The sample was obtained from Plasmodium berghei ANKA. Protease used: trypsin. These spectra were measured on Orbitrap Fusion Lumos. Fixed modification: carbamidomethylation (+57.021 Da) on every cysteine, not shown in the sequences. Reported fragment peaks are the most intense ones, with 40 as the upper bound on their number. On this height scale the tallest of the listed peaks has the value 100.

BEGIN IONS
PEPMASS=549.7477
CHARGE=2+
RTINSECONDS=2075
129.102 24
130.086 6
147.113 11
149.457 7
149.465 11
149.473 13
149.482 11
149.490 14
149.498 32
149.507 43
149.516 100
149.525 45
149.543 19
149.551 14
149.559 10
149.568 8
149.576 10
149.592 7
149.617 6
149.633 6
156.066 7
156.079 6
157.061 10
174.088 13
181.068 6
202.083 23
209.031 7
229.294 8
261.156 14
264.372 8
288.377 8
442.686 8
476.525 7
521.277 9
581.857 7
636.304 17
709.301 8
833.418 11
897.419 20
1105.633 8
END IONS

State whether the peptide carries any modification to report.
Yes, report oxidation on M7.

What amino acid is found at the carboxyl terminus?
Lysine, K.

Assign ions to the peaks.
129.102 -> y1-H2O+ | 130.086 -> y1-NH3+ | 147.113 -> y1+ | 174.088 -> a2+ | 202.083 -> b2+ | 261.156 -> y2+ | 521.277 -> y4+ | 636.304 -> y5+ | 833.418 -> y8-CH4SO+ | 897.419 -> y8+

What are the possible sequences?
1) NSGGFDM[Oxidation]INK [very high, 99%]

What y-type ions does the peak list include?
y1, y2, y4, y5 and y8.

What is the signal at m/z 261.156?
The peak at m/z 261.156 is the ion y2+, which here means the last 2 residues (NK), charge 1+.